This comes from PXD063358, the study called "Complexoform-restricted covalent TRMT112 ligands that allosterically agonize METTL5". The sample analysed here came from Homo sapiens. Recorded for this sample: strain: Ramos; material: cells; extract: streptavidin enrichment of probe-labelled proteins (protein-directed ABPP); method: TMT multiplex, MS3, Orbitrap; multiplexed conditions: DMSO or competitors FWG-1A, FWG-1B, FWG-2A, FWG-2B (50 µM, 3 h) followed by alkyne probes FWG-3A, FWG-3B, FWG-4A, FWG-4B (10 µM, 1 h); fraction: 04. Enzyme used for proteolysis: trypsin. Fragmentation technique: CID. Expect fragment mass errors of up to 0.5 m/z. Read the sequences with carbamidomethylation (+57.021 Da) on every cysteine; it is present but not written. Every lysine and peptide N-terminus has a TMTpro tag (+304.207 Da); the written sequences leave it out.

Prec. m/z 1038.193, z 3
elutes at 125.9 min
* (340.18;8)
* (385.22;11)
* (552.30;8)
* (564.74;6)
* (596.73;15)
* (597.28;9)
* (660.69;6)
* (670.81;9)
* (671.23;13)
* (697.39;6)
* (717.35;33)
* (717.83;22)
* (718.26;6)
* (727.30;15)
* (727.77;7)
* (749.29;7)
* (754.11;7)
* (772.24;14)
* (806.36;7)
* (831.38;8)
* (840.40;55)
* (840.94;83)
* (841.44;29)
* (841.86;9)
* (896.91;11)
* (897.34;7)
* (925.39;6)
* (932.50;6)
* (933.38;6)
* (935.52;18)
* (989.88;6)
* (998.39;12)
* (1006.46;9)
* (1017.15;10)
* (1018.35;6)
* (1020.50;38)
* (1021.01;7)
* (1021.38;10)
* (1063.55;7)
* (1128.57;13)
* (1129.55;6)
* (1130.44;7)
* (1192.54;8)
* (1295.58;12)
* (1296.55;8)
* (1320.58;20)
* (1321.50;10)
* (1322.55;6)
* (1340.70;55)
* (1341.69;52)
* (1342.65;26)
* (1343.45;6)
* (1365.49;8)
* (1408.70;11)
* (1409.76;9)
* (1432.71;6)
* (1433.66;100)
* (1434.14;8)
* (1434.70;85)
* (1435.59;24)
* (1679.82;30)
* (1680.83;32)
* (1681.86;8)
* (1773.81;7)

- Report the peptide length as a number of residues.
  A total of 25 residues.

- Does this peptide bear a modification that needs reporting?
  Yes (oxidation on M20).

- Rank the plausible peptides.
  VTEDGEQEQIPELPDPSLEM[Oxidation]GILPR
Estimated probability: 0.99
Not ruled out: none found

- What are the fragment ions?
  385.22 y3 | 831.38 y7 | 1128.57 y10 | 564.74 y10++ | 1340.70 y12 | 671.23 y12++ | 727.30 y13++ | 1679.82 y15 | 840.40 y15++ | 896.91 y16++ | 749.29 b4 | 806.36 b5 | 1063.55 b7 | 1192.54 b8 | 596.73 b8++ | 1320.58 b9 | 1433.66 b10 | 717.35 b10++ | 1295.58 y23-H2O++ | 935.52 b6 or b14++ | 1129.55 y10 iso1 | 1321.50 b9 iso1 | 1341.69 y12 iso1 | 1680.83 y15 iso1

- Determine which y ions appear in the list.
  y3, y7, y10, y12, y13, y15 and y16.

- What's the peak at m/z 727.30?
  Peak m/z 727.30 -> y13++: the last 13 residues (LPDPSLEMGILPR), charge 2+.

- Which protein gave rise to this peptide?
  DNA polymerase alpha catalytic subunit (POLA1, P09884), residues 889 to 913.

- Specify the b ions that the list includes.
  b4, b5, b7, b8, b9 and b10.